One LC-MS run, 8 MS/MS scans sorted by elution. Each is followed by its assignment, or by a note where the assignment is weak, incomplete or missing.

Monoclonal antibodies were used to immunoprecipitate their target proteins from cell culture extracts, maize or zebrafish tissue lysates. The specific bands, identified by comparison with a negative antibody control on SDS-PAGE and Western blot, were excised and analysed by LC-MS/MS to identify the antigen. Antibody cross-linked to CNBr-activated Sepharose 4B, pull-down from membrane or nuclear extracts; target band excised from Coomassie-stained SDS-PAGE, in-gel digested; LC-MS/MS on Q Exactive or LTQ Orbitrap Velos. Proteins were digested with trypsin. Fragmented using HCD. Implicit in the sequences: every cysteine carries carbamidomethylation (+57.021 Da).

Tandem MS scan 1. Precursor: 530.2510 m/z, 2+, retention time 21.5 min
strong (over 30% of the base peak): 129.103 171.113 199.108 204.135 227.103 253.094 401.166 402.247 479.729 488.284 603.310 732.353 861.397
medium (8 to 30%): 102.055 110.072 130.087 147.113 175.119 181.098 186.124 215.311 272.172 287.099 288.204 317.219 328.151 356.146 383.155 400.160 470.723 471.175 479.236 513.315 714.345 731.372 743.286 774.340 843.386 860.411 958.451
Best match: TPEEN(deam)GNLGK
Probability correct: 98%
Alternative assignments: -
Explained intensity: 72%; Protein match: Zinc finger MYM-type protein 3 (ZMYM3, Q14202)
Peak assignments: immonium E (102.055), y1-H2O (129.103), y1-NH3 (130.087), y1 (147.113), a2 (171.113), b2-H2O (181.098), y2-H2O (186.124), b2 (199.108), y2 (204.135), int. PE (227.103), int. N(deam)GN (287.099), y3 (317.219), b3 (328.151), int. PEE (356.146), y9-H2O++ (470.723), int. PEEN(deam) (471.175), y9++ (479.729), y5 (488.284), y6 (603.310), y7-H2O (714.345), y7 (732.353), b7 (743.286), y8-H2O (843.386), y8 (861.397), y9 (958.451)

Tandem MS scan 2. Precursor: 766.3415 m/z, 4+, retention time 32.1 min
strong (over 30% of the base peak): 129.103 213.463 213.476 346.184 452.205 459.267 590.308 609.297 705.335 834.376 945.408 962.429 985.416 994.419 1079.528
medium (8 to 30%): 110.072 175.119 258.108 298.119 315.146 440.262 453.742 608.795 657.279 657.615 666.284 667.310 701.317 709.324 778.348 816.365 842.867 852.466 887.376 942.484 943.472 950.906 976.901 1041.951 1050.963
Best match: KLTDTS(fo)KDEENHEESESLQEDMLGNR
Probability correct: 20%
Alternative assignments: KLT(fo)DTSKDEENHEESESLQEDMLGNR (5%); KLTDT(fo)SKDEENHEESESLQEDMLGNR (5%)
Positional isomers that this scan does not fully resolve.
Peak assignments (best match): immonium H (110.072), y1 (175.119), int. QE (258.108), y3 (346.184), y4 (459.267), y5 (590.308), y6 (705.335), b13++ (778.348), y7-H2O (816.365), y7 (834.376), b14++ (842.867), y8-NH3 (945.408), b16++ (950.906), y8 (962.429), b17-H2O++ (985.416), b17++ (994.419), b18-H2O++ (1041.951), b18++ (1050.963)

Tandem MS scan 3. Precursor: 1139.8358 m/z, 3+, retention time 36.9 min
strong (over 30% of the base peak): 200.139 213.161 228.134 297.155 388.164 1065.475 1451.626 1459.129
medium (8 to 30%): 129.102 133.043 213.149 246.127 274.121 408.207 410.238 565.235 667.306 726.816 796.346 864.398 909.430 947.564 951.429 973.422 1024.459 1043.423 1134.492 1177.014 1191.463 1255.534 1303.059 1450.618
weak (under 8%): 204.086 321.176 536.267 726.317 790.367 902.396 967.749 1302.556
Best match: NICLPSEHNPGNQN(deam)DFKPTNDDIEMQSSSK
Probability correct: 45%
Alternative assignments: NICLPSEHNPGN(deam)QNDFKPTNDDIEMQSSSK (45%); NICLPSEHNPGNQ(deam)NDFKPTNDDIEMQSSSK (5%)
Positional isomers that this scan does not fully resolve.
Protein match: A-kinase anchor protein 11 (AKAP11, Q9UKA4)
Peak assignments (best match): y1-H2O (129.102), immonium C(cam) (133.043), a2 (200.139), b2 (228.134), int. IC-CO (246.127), int. IC (274.121), y3 (321.176), b3 (388.164), y4 (408.207), y5 (536.267), int. PSEHN (565.235), y6 (667.306), y13++ (726.317), y14++ (790.367), y7 (796.346), y8 (909.430), b8 (951.429), y9 (1024.459), b9 (1065.475), y21++ (1177.014), y23++ (1302.556), b23-NH3++ (1303.059), y26-NH3++ (1450.618), y13 (1451.626), y26++ (1459.129)

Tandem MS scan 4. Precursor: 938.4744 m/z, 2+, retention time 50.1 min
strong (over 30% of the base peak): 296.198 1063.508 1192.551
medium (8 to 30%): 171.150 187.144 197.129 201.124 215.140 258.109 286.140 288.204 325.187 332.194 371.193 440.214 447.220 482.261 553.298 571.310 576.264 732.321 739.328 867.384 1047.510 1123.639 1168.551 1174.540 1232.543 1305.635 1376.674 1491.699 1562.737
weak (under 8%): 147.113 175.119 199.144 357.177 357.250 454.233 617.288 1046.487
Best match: no confident match

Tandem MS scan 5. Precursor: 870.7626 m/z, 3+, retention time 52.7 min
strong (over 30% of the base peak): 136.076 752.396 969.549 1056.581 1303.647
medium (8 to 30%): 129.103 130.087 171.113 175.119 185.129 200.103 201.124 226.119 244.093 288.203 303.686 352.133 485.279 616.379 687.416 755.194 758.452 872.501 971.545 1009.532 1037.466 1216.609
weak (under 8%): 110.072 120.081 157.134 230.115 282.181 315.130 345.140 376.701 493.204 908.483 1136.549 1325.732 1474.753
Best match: GMYLTQEDVVAVSCSPNAANTILR at M+1
Probability correct: 99%
Alternative assignments: -
Explained intensity: 60%; Protein match: REST corepressor 3 (RCOR3, Q9P2K3)
Peak assignments: immonium Y (136.076), int. VA (171.113), y1 (175.119), int. TQ (230.115), y2 (288.203), b3 (352.133), y9++ (485.279), y5 (616.379), y6 (687.416), y7 (758.452), y8 (872.501), y9 (969.549), b9 (1037.466), y10 (1056.581), y11 (1216.609), y12 (1303.647)

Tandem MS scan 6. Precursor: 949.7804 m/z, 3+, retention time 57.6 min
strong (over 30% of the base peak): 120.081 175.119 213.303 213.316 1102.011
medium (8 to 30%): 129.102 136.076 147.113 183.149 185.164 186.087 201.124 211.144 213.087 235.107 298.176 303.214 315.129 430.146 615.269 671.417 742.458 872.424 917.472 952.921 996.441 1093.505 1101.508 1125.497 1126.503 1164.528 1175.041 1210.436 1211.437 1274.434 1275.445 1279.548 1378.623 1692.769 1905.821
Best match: GQELAFPLSPDWQVDYESYTW(diox)RK
Probability correct: 85%
Alternative assignments: -
Explained intensity: 44%; Protein match: Elongation factor 1-gamma (EEF1G, P26641)
Peak assignments: immonium F (120.081), y1-H2O (129.102), immonium Y (136.076), y1 (147.113), b2 (186.087), int. PLS (298.176), y2 (303.214), b3 (315.129), y6 (872.424), y14++ (952.921), y15++ (996.441), y17++ (1101.508), y17++ 13C (1102.011), y8 (1164.528), y18++ (1175.041), y9 (1279.548), y10 (1378.623), y12 (1692.769)

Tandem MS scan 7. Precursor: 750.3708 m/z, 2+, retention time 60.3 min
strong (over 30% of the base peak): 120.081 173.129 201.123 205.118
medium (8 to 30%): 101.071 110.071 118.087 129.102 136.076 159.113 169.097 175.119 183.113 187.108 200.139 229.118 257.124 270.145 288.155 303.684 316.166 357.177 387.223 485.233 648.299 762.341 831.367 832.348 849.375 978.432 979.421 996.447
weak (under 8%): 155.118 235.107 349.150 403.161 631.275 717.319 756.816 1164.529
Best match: N(deam)IQQYNSFVSLSV
Probability correct: 95%
Alternative assignments: -
Explained intensity: 76%
Peak assignments: immonium Q (101.071), y1 (118.087), immonium F (120.081), immonium Y (136.076), y2-H2O (187.108), a2 (201.123), y2 (205.118), b2 (229.118), int. SF (235.107), int. QQ (257.124), int. SLS-H2O (270.145), int. SLS (288.155), int. NSF (349.150), b3 (357.177), y4-H2O (387.223), b4 (485.233), b5-NH3 (631.275), b5 (648.299), b6 (762.341), b7-H2O (831.367), b7-NH3 (832.348), b7 (849.375), b8-H2O (978.432), b8-NH3 (979.421), b8 (996.447), b10-H2O (1164.529)

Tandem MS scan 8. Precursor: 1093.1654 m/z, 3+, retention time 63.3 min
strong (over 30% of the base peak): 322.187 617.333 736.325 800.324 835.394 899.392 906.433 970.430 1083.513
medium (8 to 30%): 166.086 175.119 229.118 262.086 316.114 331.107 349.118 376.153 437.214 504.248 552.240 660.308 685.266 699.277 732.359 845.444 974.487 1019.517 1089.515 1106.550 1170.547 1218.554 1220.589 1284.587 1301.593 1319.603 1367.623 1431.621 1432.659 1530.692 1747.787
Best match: KM(ox)DLIDLEDETIDAEVM(diox)NSLAVTMDDFR
Probability correct: 45%
Alternative assignments: KM(ox)DLIDLEDETIDAEVMNSLAVTM(diox)DDFR (40%)
Positional isomers that this scan does not fully resolve.
Peak assignments (best match): y1 (175.119), int. DAE (316.114), y2 (322.187), int. M(ox)DL (376.153), y3 (437.214), b4 (504.248), y4 (552.240), b5 (617.333), b11++ (660.308), b6 (732.359), b7 (845.444), b8 (974.487), b9 (1089.515), b10 (1218.554), b11-H2O (1301.593), b11 (1319.603), y12 (1431.621), y13 (1530.692), b15 (1747.787)